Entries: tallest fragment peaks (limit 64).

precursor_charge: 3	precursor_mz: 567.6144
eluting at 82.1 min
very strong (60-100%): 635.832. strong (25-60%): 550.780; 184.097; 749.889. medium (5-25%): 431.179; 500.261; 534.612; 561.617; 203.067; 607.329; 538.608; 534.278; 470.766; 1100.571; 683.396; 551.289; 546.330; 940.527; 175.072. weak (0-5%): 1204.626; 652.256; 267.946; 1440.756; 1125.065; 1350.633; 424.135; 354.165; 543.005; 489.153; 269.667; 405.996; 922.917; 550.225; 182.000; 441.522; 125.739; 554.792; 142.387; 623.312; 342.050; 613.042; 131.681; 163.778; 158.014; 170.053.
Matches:
1. SDK(succ)GLC(cam)GSIHSQLAK (highly likely)
Precursor error: +0.8 ppm; Intensity explained: 63%; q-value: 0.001; Precursor neutral mass: 1699.821 Da; Peptide ends: one end was not made by the enzyme; Order not shown by the fragments: G7-I9, S11-K15
Ions assigned:
m/z 635.83: y(12)^2
m/z 550.78: y(10)^2
m/z 749.89: y(13)^2
m/z 431.18: b(3)
m/z 500.26: y(13)^3
m/z 561.62: precursor-H2O^3
m/z 203.07: b(2)
m/z 607.33: y(11)^2
m/z 538.61: y(14)^3
m/z 470.77: y(9)^2
m/z 1100.57: y(10)
m/z 683.40: y(6)
m/z 546.33: y(5)
m/z 940.53: y(9)
m/z 175.07: a(2)

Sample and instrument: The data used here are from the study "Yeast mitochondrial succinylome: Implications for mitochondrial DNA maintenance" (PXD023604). The specimen is from Saccharomyces cerevisiae. Experimental condition: material: mitochondria (mitoplasts); genotype: wild type; extract: anti-succinyllysine enrichment. Protease: trypsin. Instrument used: LTQ Orbitrap Elite. Fragmentation used: HCD.